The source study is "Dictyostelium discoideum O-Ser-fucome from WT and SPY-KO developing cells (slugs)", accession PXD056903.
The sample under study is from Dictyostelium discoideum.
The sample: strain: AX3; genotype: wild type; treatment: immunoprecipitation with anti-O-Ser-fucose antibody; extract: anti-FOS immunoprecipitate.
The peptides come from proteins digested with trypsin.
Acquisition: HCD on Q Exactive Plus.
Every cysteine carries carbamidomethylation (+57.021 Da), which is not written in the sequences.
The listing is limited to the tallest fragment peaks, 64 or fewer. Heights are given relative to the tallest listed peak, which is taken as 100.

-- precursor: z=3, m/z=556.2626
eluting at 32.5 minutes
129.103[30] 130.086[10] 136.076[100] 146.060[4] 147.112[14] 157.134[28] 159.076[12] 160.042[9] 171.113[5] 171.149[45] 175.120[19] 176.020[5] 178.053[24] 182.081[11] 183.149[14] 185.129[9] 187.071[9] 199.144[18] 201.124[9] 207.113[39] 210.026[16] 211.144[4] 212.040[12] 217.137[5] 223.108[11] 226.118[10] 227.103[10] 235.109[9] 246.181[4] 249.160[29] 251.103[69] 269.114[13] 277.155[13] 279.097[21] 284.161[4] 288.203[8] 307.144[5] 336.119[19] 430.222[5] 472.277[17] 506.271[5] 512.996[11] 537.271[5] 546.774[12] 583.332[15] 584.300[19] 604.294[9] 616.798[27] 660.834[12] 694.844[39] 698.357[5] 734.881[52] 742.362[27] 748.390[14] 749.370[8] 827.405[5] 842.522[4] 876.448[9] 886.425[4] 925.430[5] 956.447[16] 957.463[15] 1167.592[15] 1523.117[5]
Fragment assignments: [(175.120, "y1 +R"), (288.203, "y2 +I"), (583.332, "y5 +GHT"), (698.357, "y6 +D"), (827.405, "y7 +E"), (956.447, "y8 +E"), (616.798, "y10^2 +YI"), (694.844, "y12^2 +GV"), (279.097, "b2 +DY"), (336.119, "b3 +G"), (251.103, "a2"), (136.076, "Y immonium")]
Best match: DYGVYIEEDGHTIR - 99%
Mods: none
Chemical formula: C73H107N19O26
Mass error: +1.5 ppm
Share of listed intensity explained: 33%
Protein match: Peroxiredoxin-4 (prdx4, Q555L5)
Observed mass: 1665.766 Da
Residues the ladder does not order: D1-Y2, Y5-I6, G10-T12